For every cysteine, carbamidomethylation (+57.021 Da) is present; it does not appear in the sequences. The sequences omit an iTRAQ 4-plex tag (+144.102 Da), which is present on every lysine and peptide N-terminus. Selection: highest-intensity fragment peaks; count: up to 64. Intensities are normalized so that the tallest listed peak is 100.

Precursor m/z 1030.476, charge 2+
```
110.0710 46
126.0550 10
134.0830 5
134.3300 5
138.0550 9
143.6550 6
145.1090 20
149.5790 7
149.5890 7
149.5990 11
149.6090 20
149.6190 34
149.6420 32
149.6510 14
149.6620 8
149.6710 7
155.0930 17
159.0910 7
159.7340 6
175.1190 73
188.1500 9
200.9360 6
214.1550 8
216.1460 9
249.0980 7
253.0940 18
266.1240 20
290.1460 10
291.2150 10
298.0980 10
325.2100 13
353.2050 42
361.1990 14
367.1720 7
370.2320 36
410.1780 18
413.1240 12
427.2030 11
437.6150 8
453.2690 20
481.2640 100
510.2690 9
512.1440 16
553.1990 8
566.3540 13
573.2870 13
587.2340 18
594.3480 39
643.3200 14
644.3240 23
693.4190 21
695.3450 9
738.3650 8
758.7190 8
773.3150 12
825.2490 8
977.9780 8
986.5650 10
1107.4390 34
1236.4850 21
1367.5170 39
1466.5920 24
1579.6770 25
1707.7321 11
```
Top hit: AHQLVMEGYNWCHDR
Match confidence: 90%
PTMs: only the fixed ones
Chemical formula: C86[13C]3H130N27[15N]O25S2
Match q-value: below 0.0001
Labelled peaks:
110.0710 → immonium H
145.1090 → whole tag
159.0910 → immonium W
175.1190 → y1+
188.1500 → a1+
216.1460 → b1+
253.0940 → int(HD)
266.1240 → int(HQ)
290.1460 → y2+
298.0980 → int(CH)
325.2100 → a2+
353.2050 → b2+
410.1780 → y3-NH3+
413.1240 → int(CHD)
427.2030 → y3+
453.2690 → a3+
481.2640 → b3+
566.3540 → a4+
587.2340 → y4+
594.3480 → b4+
693.4190 → b5+
773.3150 → y5+
1107.4390 → y8+
1236.4850 → y9+
1367.5170 → y10+
1466.5920 → y11+
1579.6770 → y12+
1707.7321 → y13+

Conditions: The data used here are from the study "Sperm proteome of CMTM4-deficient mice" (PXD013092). Species of origin: Mus musculus. Conditions of this sample: material: sperm; itraq mix: Cmtm4 knockout and wild type. Peptides were generated by digestion with trypsin. The mass spectrometer was Q Exactive.